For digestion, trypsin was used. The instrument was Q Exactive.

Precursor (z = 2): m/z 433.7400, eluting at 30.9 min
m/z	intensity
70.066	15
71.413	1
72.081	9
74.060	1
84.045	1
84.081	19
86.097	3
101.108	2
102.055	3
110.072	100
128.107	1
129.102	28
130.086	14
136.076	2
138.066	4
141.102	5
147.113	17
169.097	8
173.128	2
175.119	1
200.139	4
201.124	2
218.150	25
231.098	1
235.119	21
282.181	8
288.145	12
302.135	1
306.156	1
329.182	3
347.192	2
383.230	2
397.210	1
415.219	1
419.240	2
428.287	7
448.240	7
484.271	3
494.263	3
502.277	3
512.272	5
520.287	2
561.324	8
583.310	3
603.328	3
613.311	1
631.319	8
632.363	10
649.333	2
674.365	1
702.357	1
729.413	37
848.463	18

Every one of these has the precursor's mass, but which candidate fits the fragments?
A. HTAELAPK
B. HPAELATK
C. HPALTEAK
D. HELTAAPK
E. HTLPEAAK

C, which is HPALTEAK. Tally of matched b and y ions: 3 for A, 6 for B, 12 for C, 2 for D and 4 for E.

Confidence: 0.99
Fragment matches: 110.072 Imm-H | 729.413 y7 | 129.102 y1-H2O | 218.150 y2 | 235.119 b2 | 84.081 Imm-K-NH3 | 147.113 y1 | 70.066 Imm-P | 130.086 y1-NH3 | 288.145 b3-H2O | 632.363 y6 | 631.319 b6-H2O | 282.181 internal-PAL | 561.324 y5 | 169.097 internal-PA | 448.240 y4 | 141.102 internal-PA-CO | 512.272 internal-PALTE | 200.139 y2-H2O | 102.055 Imm-E | 86.097 Imm-L/I | 329.182 y3-H2O | 583.310 internal-PALTEA | 502.277 b5-H2O | 201.124 y2-NH3 | 383.230 internal-PALT | 101.108 Imm-K | 347.192 y3 | 520.287 b5 | 419.240 b4 | 649.333 b6 | 415.219 internal-ALTE | 702.357 b7-H2O | 302.135 internal-TEA | 84.045 Imm-E-H2O | 306.156 b3 | 74.060 Imm-T | 231.098 internal-TE